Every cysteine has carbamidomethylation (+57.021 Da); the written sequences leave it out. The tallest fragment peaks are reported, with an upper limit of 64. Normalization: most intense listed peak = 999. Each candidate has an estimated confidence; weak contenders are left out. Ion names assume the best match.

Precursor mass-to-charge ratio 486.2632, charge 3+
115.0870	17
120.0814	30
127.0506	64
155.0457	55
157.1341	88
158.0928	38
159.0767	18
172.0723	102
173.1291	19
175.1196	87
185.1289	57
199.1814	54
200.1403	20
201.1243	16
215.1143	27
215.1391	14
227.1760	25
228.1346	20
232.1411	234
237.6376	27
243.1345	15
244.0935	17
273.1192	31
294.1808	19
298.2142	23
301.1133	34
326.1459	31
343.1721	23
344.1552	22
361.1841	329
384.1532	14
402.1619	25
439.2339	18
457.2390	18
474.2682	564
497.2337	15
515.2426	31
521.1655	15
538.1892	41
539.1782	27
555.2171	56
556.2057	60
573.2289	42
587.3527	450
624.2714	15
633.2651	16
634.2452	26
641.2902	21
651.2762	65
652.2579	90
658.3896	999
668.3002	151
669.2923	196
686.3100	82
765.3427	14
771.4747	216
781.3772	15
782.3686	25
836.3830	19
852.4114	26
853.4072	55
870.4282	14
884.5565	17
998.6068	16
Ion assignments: 175.1196 -> y(1), 232.1411 -> y(2), 361.1841 -> y(3), 474.2682 -> y(4), 237.6376 -> y(4)++, 587.3527 -> y(5), 294.1808 -> y(5)++, 658.3896 -> y(6), 771.4747 -> y(7), 884.5565 -> y(8), 998.6068 -> y(9), 172.0723 -> b(2), 273.1192 -> b(3), 573.2289 -> b(6), 686.3100 -> b(7), 870.4282 -> b(9), 158.0928 -> y(1)-NH3, 215.1143 -> y(2)-NH3, 343.1721 -> y(3)-H2O, 344.1552 -> y(3)-NH3, 457.2390 -> y(4)-NH3, 155.0457 -> b(2)-NH3, 555.2171 -> b(6)-H2O, 556.2057 -> b(6)-NH3, 668.3002 -> b(7)-H2O, 669.2923 -> b(7)-NH3, 782.3686 -> b(8)-NH3, 853.4072 -> b(9)-NH3, 157.1341 -> int LA-CO, 159.0767 -> int TG, 185.1289 -> int LA, 199.1814 -> int LL-CO, 200.1403 -> int NL-CO, 215.1391 -> int LE-CO, 227.1760 -> int LL, 228.1346 -> int NL, 243.1345 -> int LE, 244.0935 -> int EN, 298.2142 -> int LLA, 301.1133 -> int GEN, 402.1619 -> int NTGE
Best match: GNTGENLLALLEGR, 98%
Modified residues: none
Elemental formula: C61H105N19O22
Calculated mass: 1455.7682 Da
Error: -0.3 ppm
Intensity explained: 87%
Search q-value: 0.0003
Neutral mass: 1455.768 Da
Stretches of unproven order: G1-N2, G4-E5

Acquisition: The sample derives from Enterobacter cloacae. Sample conditions: strain: ATCC 23355; material: cell lysate; extract: streptavidin enrichment of click-labelled proteins. Protein cleavage by trypsin. Acquisition instrument: Q Exactive Plus. Fragments with a clear isotope pattern were recalculated as singly charged ions.